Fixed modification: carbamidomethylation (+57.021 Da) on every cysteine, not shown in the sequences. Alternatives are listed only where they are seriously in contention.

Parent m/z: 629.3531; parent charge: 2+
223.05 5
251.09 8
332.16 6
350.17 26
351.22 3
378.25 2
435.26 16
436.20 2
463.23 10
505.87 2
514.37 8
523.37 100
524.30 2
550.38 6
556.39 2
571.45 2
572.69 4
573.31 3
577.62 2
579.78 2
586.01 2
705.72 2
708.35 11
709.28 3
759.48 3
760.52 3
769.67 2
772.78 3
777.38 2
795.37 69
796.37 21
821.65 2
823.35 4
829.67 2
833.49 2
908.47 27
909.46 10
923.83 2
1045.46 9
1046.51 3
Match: LVHISTGDLFR
Estimated probability: 0.99
Modified residues: none
Elemental formula: C57H92N16O16
Calculated monoisotopic mass: 1256.6877 Da
Precursor error: +3.1 ppm
Intensity explained: 85%
Cleavages seen: 5 of 10
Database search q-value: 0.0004
Neutral mass: 1256.692 Da
Residues whose order the peaks leave open: S5-D8, L9-R11
Marked peaks:
332.16  b3-H2O
350.17  b3
351.22  b3 M+1
435.26  y3
436.20  y3 M+1
463.23  b4
514.37  y9-H2O++
523.37  y9++
572.69  y10++
708.35  y6 or b7
777.38  y7-H2O
795.37  y7
796.37  y7 M+1
823.35  b8
908.47  y8
909.46  y8 M+1
1045.46  y9
1046.51  y9 M+1

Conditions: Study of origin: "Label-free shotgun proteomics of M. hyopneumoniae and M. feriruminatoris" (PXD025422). Species in the dataset: Mesomycoplasma hyopneumoniae 232 and Mycoplasma feriruminatoris. Sample details: strain: 232; material: cells; medium: Hayflick medium without glucose with 0.5% sodium pyruvate; time: 48 h growth. The proteins had been digested by trypsin. Fragmentation was carried out by CID, with LTQ Orbitrap Velos as the instrument. Fragments were measured at unit resolution, so match them within 0.5 m/z.